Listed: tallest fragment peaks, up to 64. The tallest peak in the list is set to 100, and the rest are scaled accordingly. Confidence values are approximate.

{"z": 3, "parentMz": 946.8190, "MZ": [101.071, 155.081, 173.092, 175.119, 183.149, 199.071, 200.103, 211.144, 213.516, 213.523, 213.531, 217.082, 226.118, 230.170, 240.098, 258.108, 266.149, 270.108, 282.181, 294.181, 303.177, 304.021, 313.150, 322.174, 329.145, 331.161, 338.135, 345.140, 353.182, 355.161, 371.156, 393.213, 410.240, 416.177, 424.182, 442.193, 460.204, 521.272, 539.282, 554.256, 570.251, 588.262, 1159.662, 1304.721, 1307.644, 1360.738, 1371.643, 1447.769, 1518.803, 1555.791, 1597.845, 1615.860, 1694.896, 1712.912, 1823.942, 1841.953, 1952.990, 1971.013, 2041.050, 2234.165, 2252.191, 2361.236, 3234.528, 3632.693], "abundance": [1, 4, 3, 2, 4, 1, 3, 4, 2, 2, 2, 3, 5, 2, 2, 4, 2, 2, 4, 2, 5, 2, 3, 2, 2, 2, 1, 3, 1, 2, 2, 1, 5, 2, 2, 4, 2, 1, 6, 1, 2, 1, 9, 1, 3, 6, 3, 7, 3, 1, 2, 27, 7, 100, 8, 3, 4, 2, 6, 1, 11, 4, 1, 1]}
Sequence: ATASEQPLAQEPPASGGSPATTK[TMT6plex]EQR (secure, 99%)
Modified residues: a TMT 6/10/11-plex tag on K23
Chemical formula: C116[13C]4H197N34[15N]O44
Calculated mass: 2837.4358 Da
Precursor mass error: -0.2 ppm
Intensity explained: 85%
Taxon: Homo sapiens
Precursor neutral mass: 2837.435 Da
Order taken from the database: A1-T2, A3-S4, P7-L8, A9-Q10, G16-S18, P19-E24
Ion assignments:
101.071  immonium Q
155.081  b2-H2O+
173.092  b2+
175.119  y1+
183.149  internal PL-CO
199.071  internal SE-H2O
200.103  internal AQ
211.144  internal PL
217.082  internal SE
226.118  b3-H2O+
230.170  tag ion
240.098  internal EQ-H2O
258.108  internal EQ
266.149  internal PPA
282.181  internal PLA
303.177  y2+
313.150  b4-H2O+
329.145  internal AQE
331.161  b4+
345.140  internal SEQ
353.182  internal PPAS
355.161  internal EQP
410.240  internal QPLA
416.177  internal ASEQ
442.193  b5-H2O+
460.204  b5+
539.282  internal PLAQE
570.251  b6-H2O+
588.262  b6+
1159.662  y8+
1360.738  y11+
1447.769  y12+
1518.803  y13+
1597.845  y14-H2O+
1615.860  y14+
1694.896  y15-H2O+
1712.912  y15+
1823.942  y16-H2O+
1841.953  y16+
1952.990  y17-NH3+
2041.050  y18+
2234.165  y20-NH3+
2361.236  y21-H2O+

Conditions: Taxon: Homo sapiens. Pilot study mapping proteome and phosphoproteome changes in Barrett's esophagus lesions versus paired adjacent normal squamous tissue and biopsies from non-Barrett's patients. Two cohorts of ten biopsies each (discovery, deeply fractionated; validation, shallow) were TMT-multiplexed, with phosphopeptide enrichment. Recorded for this sample: material: esophageal biopsy; multiplexed: Barrett's esophagus, paired adjacent normal and non-Barrett's control biopsies. The digestion used trypsin. The mass spectrometer was Q Exactive HF-X. Processing: isotope clusters collapsed and converted to charge 1; other peaks left as measured.